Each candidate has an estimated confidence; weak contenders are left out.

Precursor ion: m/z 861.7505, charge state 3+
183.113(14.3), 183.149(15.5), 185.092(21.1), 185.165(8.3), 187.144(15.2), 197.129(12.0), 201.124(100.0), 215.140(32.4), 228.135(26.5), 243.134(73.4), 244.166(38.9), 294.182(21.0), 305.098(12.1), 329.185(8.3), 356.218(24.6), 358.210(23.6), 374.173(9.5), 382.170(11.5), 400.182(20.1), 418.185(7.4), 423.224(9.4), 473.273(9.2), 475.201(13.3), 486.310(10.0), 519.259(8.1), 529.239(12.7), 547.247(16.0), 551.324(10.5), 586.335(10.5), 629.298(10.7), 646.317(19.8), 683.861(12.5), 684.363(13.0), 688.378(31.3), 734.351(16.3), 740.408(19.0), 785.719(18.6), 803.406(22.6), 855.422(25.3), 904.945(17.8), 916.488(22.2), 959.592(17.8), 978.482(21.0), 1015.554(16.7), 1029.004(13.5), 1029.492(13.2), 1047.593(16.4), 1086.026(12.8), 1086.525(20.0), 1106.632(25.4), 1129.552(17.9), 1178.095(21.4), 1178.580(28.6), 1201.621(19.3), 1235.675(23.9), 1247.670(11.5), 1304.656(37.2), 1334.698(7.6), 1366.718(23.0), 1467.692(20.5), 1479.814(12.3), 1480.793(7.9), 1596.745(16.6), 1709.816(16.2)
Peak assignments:
294.182	y2 +FK
423.224	y3 +E
551.324	y4 +K
688.378	y5 +H
803.406	y6 +D
916.488	y7 +L
1015.554	y8 +V
1201.621	y10 +GE
1467.692	y12 +YC
734.351	y12++
1596.745	y13 +E
1709.816	y14 +L
855.422	y14++
904.945	y15++ +V
978.482	y16++ +F
1029.004	y17++ +T
1086.026	y18++ +N
1129.552	y19++ +S
785.719	y20+++ +P
201.124	a2
400.182	int. PSNT
646.317	int. PSNTFV
1086.525	y18++ isotope
Hits:
1) DLPSNTFVLEYCGEVLDHKEFK, very strong, 99%
Monoisotopic mass: 2582.2363 Da | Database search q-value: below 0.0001 | Protein: Histone-lysine N-methyltransferase SETD2 (Setd2, E9Q5F9) | Location: 1543-1564 | Taxon: Mus musculus | Order not fixed by the main ion series: D1-L2, Y11-C12, G13-E14, F21-K22

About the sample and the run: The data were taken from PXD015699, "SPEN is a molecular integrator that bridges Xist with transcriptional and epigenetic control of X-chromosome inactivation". The sample was prepared from Mus musculus. Conditions of this sample: material: nuclear extract; extract: GFP-trap immunoprecipitate. For digestion, trypsin was used. Instrument: Q Exactive HF-X, HCD.